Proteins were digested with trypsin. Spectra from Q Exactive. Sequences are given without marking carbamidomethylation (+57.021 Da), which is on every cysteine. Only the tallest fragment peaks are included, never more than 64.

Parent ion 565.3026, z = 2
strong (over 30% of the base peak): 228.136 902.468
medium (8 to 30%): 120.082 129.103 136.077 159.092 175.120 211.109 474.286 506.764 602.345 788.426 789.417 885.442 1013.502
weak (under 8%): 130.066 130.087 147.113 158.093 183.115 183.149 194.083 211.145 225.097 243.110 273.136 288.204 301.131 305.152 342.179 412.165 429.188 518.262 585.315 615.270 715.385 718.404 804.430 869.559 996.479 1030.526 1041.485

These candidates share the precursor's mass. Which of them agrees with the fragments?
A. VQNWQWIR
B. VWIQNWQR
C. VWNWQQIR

A, i.e. VQNWQWIR. Count the b and y ions that match: 9 for A, 2 for B and 3 for C.

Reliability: confident, 99%
What each peak is:
158.093,y1-NH3
159.092,Imm-W
175.120,y1
211.109,b2-NH3
228.136,b2
243.110,internal QN
273.136,internal NW-CO
288.204,y2
301.131,internal NW
342.179,b3
429.188,internal QNW
474.286,y3
585.315,y4-NH3
602.345,y4
615.270,internal NWQW
788.426,y5
885.442,y6-NH3
902.468,y6
1013.502,y7-NH3
1030.526,y7